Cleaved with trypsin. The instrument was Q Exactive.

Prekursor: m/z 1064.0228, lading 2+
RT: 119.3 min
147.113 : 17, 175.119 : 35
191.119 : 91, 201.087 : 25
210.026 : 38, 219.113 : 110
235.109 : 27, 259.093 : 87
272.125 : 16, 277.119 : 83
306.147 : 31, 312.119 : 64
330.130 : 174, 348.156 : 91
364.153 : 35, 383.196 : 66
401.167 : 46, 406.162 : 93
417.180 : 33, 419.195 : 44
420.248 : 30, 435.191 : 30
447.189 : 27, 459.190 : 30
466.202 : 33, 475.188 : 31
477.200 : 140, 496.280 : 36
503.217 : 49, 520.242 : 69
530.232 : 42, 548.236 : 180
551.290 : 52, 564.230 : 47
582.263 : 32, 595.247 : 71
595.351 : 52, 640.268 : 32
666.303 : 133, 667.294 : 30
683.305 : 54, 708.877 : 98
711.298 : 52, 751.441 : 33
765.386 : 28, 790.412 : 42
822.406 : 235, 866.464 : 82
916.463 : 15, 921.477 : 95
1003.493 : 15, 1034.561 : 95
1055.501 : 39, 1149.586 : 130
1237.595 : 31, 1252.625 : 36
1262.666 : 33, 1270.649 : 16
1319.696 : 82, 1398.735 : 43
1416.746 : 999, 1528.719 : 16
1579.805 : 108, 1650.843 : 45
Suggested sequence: AFEEAYPGIDLVGVDMSSVK (0.99)
PTMs: none; Calculated monoisotopic mass: 2126.0242 Da; Bonds covered: 15 of 19; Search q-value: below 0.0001; Order not fixed by the main ion series: A1-F2, V14-D15, S17-V19
Labelled peaks:
y1 147.113
a2 191.119
int(EA) 201.087
b2 219.113
int(AY) 235.109
int(EE) 259.093
int(GVD) 272.125
int(FE) 277.119
int(EEA-H2O) 312.119
int(EEA) 330.130
b3 348.156
int(EAY) 364.153
int(PGID) 383.196
int(FEE) 406.162
y4 420.248
b4-H2O 459.190
b4 477.200
int(PGIDL) 496.280
a5 520.242
b5-H2O 530.232
b5 548.236
y5 551.290
int(PGIDLV) 595.351
a6 683.305
y14++ 708.877
b6 711.298
y7 765.386
y15++ 790.412
y8 822.406
y9 921.477
y10 1034.561
precursor-NH3++ 1055.501
y11 1149.586
y12 1262.666
y13 1319.696
y14-H2O 1398.735
y14 1416.746
y15 1579.805
y16 1650.843